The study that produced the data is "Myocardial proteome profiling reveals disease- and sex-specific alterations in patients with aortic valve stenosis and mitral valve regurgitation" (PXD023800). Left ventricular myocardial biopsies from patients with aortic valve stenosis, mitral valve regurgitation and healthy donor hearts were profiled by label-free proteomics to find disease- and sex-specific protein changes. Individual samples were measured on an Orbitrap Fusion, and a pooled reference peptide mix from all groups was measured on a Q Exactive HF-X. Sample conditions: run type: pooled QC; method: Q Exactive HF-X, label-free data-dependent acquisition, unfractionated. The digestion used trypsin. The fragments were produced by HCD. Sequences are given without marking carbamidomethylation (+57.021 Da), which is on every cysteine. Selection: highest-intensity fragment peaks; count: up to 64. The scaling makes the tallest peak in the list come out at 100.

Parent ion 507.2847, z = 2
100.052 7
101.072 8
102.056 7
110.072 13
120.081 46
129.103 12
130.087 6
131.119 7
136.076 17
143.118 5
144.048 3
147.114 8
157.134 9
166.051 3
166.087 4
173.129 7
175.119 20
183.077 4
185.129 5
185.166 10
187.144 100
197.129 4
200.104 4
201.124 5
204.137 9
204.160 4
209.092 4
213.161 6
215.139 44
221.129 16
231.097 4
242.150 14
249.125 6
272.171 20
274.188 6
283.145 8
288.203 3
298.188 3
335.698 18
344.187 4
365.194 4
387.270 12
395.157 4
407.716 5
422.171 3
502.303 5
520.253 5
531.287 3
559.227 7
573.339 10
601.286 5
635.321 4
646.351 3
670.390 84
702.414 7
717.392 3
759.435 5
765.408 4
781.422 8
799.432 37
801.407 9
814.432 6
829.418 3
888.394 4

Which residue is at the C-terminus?
R, arginine.

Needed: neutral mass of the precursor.
Applying (m/z − 1.00728) × 2 yields 1012.555 Da.

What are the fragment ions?
102.056 -> immonium E, 175.119 -> y1, 185.166 -> int IV-CO, 187.144 -> a2, 197.129 -> b2-H2O, 213.161 -> int IV, 215.139 -> b2, 274.188 -> y2, 335.698 -> y6^2, 387.270 -> y3, 502.303 -> y4, 573.339 -> y5, 670.390 -> y6, 781.422 -> y7-H2O, 799.432 -> y7

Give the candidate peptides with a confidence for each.
TLEPADIVR
Probability: 99%

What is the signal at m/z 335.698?
The m/z 335.698 peak is y6^2, meaning the last 6 residues (PADIVR), charge 2+.

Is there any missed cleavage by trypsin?
It has none.